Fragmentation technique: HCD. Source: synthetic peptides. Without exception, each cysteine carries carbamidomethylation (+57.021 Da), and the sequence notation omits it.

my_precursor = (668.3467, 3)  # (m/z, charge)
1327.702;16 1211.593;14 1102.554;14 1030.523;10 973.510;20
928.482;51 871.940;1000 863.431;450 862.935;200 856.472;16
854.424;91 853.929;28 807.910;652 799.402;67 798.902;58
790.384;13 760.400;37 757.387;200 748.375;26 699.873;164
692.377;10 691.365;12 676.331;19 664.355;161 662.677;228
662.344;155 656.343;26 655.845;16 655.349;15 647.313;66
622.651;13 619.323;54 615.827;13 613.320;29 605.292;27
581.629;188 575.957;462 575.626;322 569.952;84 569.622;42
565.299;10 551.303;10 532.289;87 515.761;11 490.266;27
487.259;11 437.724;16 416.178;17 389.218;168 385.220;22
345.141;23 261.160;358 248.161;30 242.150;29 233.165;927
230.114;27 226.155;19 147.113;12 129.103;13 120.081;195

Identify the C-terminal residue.
Lysine, written K.

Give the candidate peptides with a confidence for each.
FIQTDAPKEVNLDFHTK
Probability: 0.99

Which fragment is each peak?
871.940 → y15++
233.165 → a2+
807.910 → y14++
863.431 → y15-NH3++
261.160 → b2+
662.677 → precursor-NH3+++
862.935 → y15-H2O++
757.387 → y13++
120.081 → F immonium
581.629 → y15+++
389.218 → b3+
699.873 → y12++
664.355 → y11++
662.344 → precursor-H2O+++
532.289 → y4+
799.402 → y14-NH3++
647.313 → y5+
798.902 → y14-H2O++
619.323 → y16+++
928.482 → y16++
760.400 → y6+
248.161 → y2+
613.320 → b11-H2O++
242.150 → int IQ
490.266 → b4+
605.292 → b5+
230.114 → int QT
656.343 → y11-NH3++ isotope
748.375 → y13-H2O++
345.141 → int QTD
385.220 → y3+
973.510 → y8+
226.155 → int PK
676.331 → b6+
416.178 → int QTDA
655.845 → y11-NH3++
1327.702 → y11+
437.724 → y7++
655.349 → y11-H2O++
1102.554 → y9+
129.103 → y1-H2O+
615.827 → y10++
147.113 → y1+
691.365 → y12-NH3++
487.259 → y8++
515.761 → b9++
1030.523 → b9+
565.299 → b10++